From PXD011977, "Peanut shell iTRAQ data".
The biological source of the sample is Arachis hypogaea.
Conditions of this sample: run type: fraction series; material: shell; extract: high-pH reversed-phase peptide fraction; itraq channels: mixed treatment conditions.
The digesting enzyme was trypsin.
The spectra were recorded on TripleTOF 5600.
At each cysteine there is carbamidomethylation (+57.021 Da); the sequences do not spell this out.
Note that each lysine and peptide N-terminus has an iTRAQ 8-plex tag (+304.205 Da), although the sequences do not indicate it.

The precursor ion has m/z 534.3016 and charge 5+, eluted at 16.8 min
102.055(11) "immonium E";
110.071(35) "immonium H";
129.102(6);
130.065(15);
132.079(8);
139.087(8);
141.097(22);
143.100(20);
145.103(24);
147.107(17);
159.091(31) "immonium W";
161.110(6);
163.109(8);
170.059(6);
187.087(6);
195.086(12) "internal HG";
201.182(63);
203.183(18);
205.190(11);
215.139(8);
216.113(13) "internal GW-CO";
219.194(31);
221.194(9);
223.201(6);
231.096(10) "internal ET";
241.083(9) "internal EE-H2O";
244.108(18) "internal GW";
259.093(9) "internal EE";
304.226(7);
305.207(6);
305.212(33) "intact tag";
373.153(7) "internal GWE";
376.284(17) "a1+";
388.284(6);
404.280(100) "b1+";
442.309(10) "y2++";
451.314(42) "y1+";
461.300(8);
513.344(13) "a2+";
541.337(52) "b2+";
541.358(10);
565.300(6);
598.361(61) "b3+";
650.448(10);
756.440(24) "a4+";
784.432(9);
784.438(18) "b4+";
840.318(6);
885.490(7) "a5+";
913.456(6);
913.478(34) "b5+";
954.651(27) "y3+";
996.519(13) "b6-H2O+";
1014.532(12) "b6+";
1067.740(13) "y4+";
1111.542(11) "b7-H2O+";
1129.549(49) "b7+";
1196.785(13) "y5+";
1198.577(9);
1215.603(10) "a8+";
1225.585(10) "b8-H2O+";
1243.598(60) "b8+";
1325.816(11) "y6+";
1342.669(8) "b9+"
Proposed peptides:
1) VHGWETDNVEEIAKK - confident, 99%
Chemical formula: C98[13C]21H191N30[15N]3O35
Calculated mass: 2666.4796 Da
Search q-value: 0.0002
Neutral mass: 2666.472 Da
Residues whose order the peaks leave open: none